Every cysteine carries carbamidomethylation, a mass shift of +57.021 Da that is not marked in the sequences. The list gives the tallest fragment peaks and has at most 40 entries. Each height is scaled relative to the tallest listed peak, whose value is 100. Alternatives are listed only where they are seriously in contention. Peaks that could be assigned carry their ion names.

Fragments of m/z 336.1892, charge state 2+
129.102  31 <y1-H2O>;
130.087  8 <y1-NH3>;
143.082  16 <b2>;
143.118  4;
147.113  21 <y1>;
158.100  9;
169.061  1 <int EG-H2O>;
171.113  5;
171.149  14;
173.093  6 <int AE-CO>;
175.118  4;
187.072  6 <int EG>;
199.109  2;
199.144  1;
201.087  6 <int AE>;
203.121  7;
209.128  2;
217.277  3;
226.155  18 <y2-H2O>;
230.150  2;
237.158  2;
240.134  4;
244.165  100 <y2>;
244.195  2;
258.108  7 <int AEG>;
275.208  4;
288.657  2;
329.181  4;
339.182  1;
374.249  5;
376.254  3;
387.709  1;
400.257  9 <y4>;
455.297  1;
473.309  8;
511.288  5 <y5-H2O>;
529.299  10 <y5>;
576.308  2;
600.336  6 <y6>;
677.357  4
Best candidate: AAEGVPK
Conf.: 99%
PTMs: none | Elemental formula: C29H50N8O10 | Monoisotopic mass: 670.3650 Da | Error: -1.7 ppm | Bonds covered: 5 of 6 | From protein: Collagen alpha-3(VI) chain (Col6a3, E9PWQ3) | Protein's organism: Mus musculus | Precursor neutral mass: 670.364 Da

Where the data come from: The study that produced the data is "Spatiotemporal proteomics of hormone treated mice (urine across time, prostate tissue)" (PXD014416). The sample material stems from Mus musculus. The digest was prepared with trypsin. Acquisition details: instrument Q Exactive, fragmentation HCD.